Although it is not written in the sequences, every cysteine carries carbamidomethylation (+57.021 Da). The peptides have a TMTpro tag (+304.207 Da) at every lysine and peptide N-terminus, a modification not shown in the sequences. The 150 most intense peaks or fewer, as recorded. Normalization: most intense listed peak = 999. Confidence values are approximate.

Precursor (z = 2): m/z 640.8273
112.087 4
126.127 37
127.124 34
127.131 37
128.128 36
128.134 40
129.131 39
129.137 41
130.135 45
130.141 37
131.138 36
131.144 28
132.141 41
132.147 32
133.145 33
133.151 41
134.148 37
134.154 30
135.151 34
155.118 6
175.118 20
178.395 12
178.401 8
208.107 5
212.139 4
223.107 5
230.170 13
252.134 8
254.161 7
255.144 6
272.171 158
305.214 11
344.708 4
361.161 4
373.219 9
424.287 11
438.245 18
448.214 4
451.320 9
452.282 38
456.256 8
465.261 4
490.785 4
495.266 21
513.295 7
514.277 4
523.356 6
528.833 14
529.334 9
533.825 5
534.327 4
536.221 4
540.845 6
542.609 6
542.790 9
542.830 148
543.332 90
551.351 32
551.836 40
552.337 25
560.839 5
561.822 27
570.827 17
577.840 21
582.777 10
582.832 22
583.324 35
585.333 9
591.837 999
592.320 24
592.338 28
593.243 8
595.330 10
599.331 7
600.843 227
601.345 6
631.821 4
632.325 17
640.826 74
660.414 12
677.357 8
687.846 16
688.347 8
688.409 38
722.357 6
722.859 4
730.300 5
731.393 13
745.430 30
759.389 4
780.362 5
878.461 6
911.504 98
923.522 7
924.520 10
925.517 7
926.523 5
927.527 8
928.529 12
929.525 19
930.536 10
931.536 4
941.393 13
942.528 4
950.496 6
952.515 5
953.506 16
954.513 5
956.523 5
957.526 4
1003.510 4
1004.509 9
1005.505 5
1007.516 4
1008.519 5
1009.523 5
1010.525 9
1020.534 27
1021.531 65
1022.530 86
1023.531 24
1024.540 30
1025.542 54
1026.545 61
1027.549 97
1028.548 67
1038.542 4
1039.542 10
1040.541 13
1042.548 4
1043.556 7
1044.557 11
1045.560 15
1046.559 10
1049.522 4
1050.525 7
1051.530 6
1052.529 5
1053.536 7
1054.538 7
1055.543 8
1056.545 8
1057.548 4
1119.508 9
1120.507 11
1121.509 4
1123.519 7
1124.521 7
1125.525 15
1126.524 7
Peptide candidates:
#1 FVHGPS(+79.97)PR (99%)
Chemical formula: C49[13C]7H87N14[15N]2O16P
Calculated monoisotopic mass: 1279.6399 Da
Precursor error: +0.1 ppm
Share of listed intensity explained: 56%
Backbone bonds with an ion: 6 of 7
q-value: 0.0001
Organism: Homo sapiens
Observed mass: 1279.640 Da
Order taken from the database: P5-S6
Ions assigned: immonium R-NH3 = 112.087; reporter ion = 126.127; reporter ion = 127.124; reporter ion = 127.131; reporter ion = 128.128; reporter ion = 128.134; reporter ion = 129.131; reporter ion = 129.137; reporter ion = 130.135; reporter ion = 130.141; reporter ion = 131.138; reporter ion = 131.144; reporter ion = 132.141; reporter ion = 132.147; reporter ion = 133.145; reporter ion = 133.151; reporter ion = 134.148; reporter ion = 134.154; reporter ion = 135.151; y1 = 175.118; y2-H2O = 254.161; y2-NH3 = 255.144; y2 = 272.171; cleaved tag = 305.214; b4(2+) = 373.219; a1 = 424.287; y4-H3PO4 = 438.245; b1 = 452.282; b6-H3PO4(2+) = 456.256; y5-H3PO4 = 495.266; a2 = 523.356; y4 = 536.221; b2 = 551.351; precursor-H3PO4(2+) = 591.837; precursor-H3PO4(2+)+i = 592.338; y5 = 593.243; precursor-H2O(2+) = 631.821; precursor(2+) = 640.826; a3 = 660.414; b3 = 688.409; y6 = 730.300; y7-H3PO4 = 731.393; b4 = 745.430; b6-H3PO4 = 911.504

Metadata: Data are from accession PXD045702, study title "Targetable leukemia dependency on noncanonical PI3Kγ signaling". Species sampled: Homo sapiens. Recorded for this sample: extract: phosphopeptide enrichment (Fe-NTA). The peptides result from digestion with trypsin. For these measurements the instrument was Orbitrap Fusion Lumos and fragmentation was done by HCD.